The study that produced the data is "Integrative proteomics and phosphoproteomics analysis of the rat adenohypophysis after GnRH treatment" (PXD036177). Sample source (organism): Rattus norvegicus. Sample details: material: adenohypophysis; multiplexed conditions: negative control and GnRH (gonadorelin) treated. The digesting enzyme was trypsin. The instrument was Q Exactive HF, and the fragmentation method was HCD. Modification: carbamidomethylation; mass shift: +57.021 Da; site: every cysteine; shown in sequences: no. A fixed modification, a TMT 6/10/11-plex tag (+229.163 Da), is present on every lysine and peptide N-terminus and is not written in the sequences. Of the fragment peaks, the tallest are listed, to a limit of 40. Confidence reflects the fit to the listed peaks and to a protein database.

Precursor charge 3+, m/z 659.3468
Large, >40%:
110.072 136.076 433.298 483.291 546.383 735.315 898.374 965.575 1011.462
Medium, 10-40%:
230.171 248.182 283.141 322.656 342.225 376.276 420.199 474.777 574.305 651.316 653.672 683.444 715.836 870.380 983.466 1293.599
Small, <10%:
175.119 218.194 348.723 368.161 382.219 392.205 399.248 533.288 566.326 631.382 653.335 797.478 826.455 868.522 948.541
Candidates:
* AGCCGYIPANHLGK: 99%
Chemical formula: C80[13C]8H140N22[15N]2O23S2
Share of listed intensity explained: 84%
Cleavages seen: 9 of 13
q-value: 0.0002
Measured neutral mass: 1975.019 Da
What each peak is: 110.07 is immonium H | 136.08 is immonium Y | 230.17 is intact tag | 283.14 is int. PAN | 342.23 is y4++ | 376.28 is y1 | 399.25 is y5++ | 420.20 is int. PANH | 433.30 is y2 | 474.78 is y7-NH3++ | 483.29 is y7++ | 533.29 is int. PANHL | 546.38 is y3 | 653.67 is prec-NH3+++ | 683.44 is y4 | 715.84 is b11++ | 735.32 is b5 | 797.48 is y5 | 868.52 is y6 | 870.38 is a6 | 898.37 is b6 | 948.54 is y7-NH3 | 965.58 is y7 | 983.47 is a7 | 1011.46 is b7 | 1293.60 is b10